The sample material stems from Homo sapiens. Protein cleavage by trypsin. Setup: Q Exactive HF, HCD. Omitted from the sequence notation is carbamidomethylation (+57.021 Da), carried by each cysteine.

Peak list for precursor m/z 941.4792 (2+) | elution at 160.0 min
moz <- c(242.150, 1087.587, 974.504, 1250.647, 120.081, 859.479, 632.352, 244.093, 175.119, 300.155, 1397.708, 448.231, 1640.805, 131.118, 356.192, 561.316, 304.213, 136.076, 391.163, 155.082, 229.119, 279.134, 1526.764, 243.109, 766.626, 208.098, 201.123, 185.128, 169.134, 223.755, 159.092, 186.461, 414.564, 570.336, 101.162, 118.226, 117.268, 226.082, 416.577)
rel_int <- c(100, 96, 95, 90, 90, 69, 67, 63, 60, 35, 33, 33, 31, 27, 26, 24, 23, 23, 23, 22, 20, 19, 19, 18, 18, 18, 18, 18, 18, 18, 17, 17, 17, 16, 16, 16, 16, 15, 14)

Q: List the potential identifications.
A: {"LQNEFYLDQVALSWR": "confident"}

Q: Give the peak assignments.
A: 175.119 [y1], 448.231 [y3], 561.316 [y4], 632.352 [y5], 859.479 [y7], 974.504 [y8], 1087.587 [y9], 1250.647 [y10], 1397.708 [y11], 1526.764 [y12], 1640.805 [y13], 242.150 [b2], 356.192 [b3], 185.128 [internal-AL], 201.123 [internal-LS], 226.082 [internal-NE-H2O], 229.119 [internal-LD], 243.109 [internal-QN], 244.093 [internal-NE], 391.163 [internal-NEF], 120.081 [Imm-F], 136.076 [Imm-Y], 159.092 [Imm-W]

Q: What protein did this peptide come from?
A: Collagen alpha-2(VI) chain (COL6A2, P12110), residues 81 to 95.

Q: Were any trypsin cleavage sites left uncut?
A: It has none.

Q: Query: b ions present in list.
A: b2 and b3.

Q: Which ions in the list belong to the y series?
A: y1, y3, y4, y5, y7, y8, y9, y10, y11, y12 and y13.